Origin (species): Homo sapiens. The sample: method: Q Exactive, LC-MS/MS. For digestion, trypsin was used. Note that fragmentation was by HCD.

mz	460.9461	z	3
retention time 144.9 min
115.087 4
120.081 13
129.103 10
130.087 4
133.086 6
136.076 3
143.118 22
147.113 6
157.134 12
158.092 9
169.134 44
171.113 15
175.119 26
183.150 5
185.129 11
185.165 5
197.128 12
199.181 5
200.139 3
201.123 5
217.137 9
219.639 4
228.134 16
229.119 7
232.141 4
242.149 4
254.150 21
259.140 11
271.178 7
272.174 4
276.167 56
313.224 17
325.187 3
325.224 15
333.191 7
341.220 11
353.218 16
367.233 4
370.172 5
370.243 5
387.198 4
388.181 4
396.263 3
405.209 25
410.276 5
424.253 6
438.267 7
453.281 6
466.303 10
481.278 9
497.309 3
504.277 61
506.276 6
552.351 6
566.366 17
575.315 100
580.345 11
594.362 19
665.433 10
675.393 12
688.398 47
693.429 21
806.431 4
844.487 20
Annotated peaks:
175.119  y1 +R
276.167  y2 +T
405.209  y3 +E
504.277  y4 +V
575.315  y5 +A
688.398  y6 +I
844.487  y8 +GV
171.113  b2 +LG
228.134  b3 +G
341.220  b4 +I
438.267  b5 +P
594.362  b7 +VG
693.429  b8 +V
158.092  y1-NH3
259.140  y2-NH3
387.198  y3-H2O
388.181  y3-NH3
143.118  a2
200.139  a3
313.224  a4
410.276  a5
566.366  a7
665.433  a8
157.134  internal IA-CO
169.134  internal PV-CO
185.129  internal IA
197.128  internal PV
201.123  internal VE-CO
229.119  internal VE
254.150  internal PVG
325.187  internal GGIP
353.218  internal PVGV
367.233  internal GIPV
466.303  internal PVGVI
Ranked matches:
- LGGIPVGVIAVETR 0.99
Calculated mass: 1379.8136 Da
Error: +2.0 ppm
Protein: Acetyl-CoA carboxylase 2 (ACACB, O00763)
Position in protein: 2089-2102